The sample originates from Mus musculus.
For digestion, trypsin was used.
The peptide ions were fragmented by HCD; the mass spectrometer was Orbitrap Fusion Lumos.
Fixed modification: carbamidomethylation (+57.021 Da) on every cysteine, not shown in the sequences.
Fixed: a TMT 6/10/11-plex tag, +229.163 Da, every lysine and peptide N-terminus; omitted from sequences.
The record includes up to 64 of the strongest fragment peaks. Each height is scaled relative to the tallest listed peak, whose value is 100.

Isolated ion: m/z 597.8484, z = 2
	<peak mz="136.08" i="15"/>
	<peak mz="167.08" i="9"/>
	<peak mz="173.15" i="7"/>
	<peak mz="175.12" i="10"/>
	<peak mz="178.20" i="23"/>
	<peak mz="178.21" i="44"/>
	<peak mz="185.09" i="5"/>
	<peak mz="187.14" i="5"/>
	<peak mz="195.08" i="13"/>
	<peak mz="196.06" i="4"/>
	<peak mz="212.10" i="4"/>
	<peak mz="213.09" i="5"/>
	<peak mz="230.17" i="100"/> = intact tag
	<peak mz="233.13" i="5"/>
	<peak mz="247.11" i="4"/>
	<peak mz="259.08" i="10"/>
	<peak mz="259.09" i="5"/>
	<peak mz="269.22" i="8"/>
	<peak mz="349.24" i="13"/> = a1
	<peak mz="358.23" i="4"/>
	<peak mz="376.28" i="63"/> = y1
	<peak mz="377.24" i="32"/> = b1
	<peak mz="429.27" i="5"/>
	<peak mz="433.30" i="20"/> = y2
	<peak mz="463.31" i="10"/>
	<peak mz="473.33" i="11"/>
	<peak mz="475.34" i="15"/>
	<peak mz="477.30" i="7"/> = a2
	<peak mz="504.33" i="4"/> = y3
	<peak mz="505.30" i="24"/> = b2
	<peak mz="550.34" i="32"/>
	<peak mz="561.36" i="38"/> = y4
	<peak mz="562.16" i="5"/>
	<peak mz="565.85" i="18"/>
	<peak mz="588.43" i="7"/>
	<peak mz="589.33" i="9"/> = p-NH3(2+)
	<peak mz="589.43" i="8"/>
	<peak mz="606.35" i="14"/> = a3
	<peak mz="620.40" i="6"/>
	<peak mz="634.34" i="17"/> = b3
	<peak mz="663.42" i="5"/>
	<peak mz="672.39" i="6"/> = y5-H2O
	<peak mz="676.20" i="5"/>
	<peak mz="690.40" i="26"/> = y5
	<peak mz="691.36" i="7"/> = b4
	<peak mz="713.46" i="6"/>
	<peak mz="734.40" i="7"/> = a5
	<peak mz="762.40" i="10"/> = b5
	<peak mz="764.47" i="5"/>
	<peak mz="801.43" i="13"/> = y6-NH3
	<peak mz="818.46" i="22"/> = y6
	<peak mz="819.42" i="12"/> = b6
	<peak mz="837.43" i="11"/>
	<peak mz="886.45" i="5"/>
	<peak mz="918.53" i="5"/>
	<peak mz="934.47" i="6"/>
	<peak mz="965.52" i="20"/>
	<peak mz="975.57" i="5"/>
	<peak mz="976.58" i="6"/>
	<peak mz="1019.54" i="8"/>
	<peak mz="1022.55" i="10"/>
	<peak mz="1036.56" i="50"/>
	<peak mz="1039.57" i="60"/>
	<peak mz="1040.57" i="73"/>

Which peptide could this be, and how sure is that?
FQEGAGK, 0.99

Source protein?
Peroxisomal carnitine O-octanoyltransferase (Crot, Q9DC50), residues 58 to 64.